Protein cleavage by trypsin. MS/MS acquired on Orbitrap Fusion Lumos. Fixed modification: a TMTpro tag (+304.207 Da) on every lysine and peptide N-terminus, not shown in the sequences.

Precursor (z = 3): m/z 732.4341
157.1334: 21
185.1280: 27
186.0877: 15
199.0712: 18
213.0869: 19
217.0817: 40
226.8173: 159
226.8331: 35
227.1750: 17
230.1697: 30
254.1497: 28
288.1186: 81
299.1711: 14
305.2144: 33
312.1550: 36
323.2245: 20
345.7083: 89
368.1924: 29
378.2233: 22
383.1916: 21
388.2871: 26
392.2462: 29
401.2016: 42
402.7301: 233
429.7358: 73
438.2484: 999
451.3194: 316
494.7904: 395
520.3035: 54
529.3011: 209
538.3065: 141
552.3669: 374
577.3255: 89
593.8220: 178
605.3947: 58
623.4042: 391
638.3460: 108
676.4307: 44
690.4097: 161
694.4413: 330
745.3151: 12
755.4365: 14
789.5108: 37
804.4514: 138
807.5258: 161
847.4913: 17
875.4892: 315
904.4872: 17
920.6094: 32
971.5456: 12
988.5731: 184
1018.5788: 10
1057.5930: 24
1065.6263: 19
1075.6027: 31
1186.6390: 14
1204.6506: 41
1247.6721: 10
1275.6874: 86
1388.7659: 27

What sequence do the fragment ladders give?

Taking the precursor at m/z 732.4341 with its charge of 3+, we get a neutral mass of 2194.280 Da.

y ladder as read from the C-terminus, with water plus a proton (19.018) as the base:
y1 451.3194: +432.3016 = K(+304.21)
y2 552.3669: +101.0475 = T
y3 623.4042: +71.0373 = A
y4 694.4413: +71.0371 = A
y5 807.5258: +113.0845 = L/I
y6 920.6094: +113.0836 = L/I
How far from the last y ion to MH+? 1274.68 = unidentified residues

We read the b series from the N-terminus, starting from a proton (1.007):
b1 392.2462: +391.2389 = S with the terminal +304.21
b2 520.3035: +128.0573 = Q
b3 577.3255: +57.0220 = G
b4 690.4097: +113.0842 = L/I
b5 804.4514: +114.0417 = N
b6 875.4892: +71.0378 = A
b7 988.5731: +113.0839 = L/I
b8 1075.6027: +87.0296 = S
b9 1204.6506: +129.0479 = E
b10 1275.6874: +71.0368 = A
b11 1388.7659: +113.0785 = L/I

The assignment is SQGLNALSEAIIAATK, and calculation gives its mass as 2194.282 Da. These steps cannot tell L from I.

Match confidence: 0.99
Fragment matches: 451.3194 [y1], 552.3669 [y2], 623.4042 [y3], 694.4413 [y4], 807.5258 [y5], 920.6094 [y6], 392.2462 [b1], 520.3035 [b2], 577.3255 [b3], 690.4097 [b4], 804.4514 [b5], 875.4892 [b6], 988.5731 [b7], 1075.6027 [b8], 1204.6506 [b9], 1275.6874 [b10], 1388.7659 [b11], 605.3947 [y3-H2O], 676.4307 [y4-H2O], 789.5108 [y5-H2O], 971.5456 [b7-NH3], 1057.5930 [b8-H2O], 1186.6390 [b9-H2O], 847.4913 [a6], 157.1334 [int AL-CO], 185.1280 [int AL], 186.0877 [int QG], 199.0712 [int SE-H2O], 217.0817 [int SE], 227.1750 [int II], 288.1186 [int SEA], 299.1711 [int QGL], 401.2016 [int ALSE], 305.2144 [cleaved tag]